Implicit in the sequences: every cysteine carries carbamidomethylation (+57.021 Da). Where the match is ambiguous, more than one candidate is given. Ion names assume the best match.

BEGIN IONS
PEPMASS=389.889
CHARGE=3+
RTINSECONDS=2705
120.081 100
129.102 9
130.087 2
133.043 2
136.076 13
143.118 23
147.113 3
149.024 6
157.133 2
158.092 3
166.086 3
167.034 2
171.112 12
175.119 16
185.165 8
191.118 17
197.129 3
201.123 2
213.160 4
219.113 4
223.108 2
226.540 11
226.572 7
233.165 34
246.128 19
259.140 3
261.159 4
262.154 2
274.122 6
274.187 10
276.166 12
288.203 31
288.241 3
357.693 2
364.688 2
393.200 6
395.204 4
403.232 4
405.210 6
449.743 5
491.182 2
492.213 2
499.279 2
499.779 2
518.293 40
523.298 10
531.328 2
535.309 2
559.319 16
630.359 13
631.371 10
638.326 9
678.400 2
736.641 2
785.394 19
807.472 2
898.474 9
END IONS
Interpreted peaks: imm(F) at 120.081; imm(Y) at 136.076; a2 at 143.118; y1-17 at 158.092; b2 at 171.112; y1 at 175.119; int VI-28 at 185.165; int VI at 213.160; int IF-28 at 233.165; int IF at 261.159; y4(2+) at 262.154; y6(2+) at 393.200; y3 at 395.204; y7(2+) at 449.743; y8(2+) at 499.279; y8(2+) M+1 at 499.779; y4 at 523.298; y5 at 638.326; y6 at 785.394; y7 at 898.474
Best hit: VAVIFDKYGR
Posterior probability: 0.99
Other contenders: none found
Modifications: none
Monoisotopic mass: 1166.6448 Da
Explained intensity: 52%
Backbone bonds with an ion: 7 of 9
Precursor neutral mass: 1166.645 Da
Residues whose order the peaks leave open: V1-A2, Y8-G9

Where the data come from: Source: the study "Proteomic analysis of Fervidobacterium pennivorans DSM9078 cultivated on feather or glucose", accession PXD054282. Species of origin: Fervidobacterium pennivorans DSM 9078. Conditions of this sample: strain: DSM 9078; genome: CP003260. Peptides were generated by digestion with trypsin. Instrument used: Orbitrap Exploris 480.